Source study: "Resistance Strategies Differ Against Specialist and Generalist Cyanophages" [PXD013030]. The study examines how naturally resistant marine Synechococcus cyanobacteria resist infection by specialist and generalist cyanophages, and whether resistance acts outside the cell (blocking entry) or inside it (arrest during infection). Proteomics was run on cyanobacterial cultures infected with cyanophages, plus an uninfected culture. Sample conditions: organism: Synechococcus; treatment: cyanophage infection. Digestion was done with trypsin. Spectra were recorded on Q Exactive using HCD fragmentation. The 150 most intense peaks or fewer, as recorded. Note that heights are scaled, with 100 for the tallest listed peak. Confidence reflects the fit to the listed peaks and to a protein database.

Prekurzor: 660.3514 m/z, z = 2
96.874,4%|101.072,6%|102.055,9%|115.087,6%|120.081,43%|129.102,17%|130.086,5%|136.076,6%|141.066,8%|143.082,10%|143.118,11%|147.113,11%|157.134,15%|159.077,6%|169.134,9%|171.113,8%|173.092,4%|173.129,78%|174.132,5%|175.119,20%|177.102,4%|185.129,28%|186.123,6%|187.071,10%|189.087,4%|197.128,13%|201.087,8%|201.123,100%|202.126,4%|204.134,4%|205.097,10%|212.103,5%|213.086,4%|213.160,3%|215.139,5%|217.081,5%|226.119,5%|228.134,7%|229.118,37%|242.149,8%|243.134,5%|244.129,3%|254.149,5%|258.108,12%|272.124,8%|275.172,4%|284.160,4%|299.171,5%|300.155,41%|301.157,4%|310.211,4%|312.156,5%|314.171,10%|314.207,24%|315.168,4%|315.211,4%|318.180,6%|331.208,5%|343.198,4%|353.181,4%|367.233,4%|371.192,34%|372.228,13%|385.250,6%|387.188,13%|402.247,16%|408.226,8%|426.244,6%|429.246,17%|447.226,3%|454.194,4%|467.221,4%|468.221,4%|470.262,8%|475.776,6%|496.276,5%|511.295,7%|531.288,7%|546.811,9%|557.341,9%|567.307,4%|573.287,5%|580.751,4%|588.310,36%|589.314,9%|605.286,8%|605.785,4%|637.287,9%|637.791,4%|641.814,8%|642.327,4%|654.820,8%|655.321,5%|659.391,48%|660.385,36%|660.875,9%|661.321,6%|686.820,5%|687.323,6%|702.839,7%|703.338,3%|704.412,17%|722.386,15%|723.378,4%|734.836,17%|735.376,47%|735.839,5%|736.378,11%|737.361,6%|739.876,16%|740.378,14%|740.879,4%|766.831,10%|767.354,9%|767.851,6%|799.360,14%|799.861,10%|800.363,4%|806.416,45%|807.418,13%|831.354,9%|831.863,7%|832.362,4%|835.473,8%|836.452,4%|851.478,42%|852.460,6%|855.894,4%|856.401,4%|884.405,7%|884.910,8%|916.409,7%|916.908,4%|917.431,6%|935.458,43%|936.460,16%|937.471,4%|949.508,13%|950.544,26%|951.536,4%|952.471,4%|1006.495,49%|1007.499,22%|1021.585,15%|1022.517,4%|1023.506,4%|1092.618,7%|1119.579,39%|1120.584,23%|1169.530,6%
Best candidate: TVLAEAFGEAGVR
Est. probability: 99%
Next best: none
Mods: none
Precursor mass error: +0.1 ppm
Matched intensity: 45%
Backbone bonds with an ion: 10 of 12
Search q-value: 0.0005
Measured neutral mass: 1318.688 Da
Stretches of unproven order: T1-V2, G11-V12
Peak assignments:
b2+ 201.123
a2+ 173.129
y10+ 1006.495
y7+ 735.376
y8+ 806.416
y9+ 935.458
F immonium 120.081
y11+ 1119.579
y6+ 588.310
int. LA 185.129
b3+ 314.207
y11+ iso1 1120.584
y10+ iso1 1007.499
y1+ 175.119
y4+ 402.247
y9+ iso1 936.460
int. LA-CO 157.134
y8+ iso1 807.418
int. GEA 258.108
y7+ iso1 736.378
int. FG 205.097
int. GE 187.071
int. LAE 314.171
E immonium 102.055
y6+ iso1 589.314
int. AE 201.087
int. AEA 272.124
int. AGV 228.134
y5+ 531.288
int. GE-CO 159.077
y3+ 331.208
b5-H2O+ 496.276
a2+ iso1 174.132
int. FG-CO 177.102
int. AE-CO 173.092
b2+ iso1 202.126
b4-H2O+ 367.233
y9+ iso2 937.471
b3+ iso1 315.211
int. VL 213.160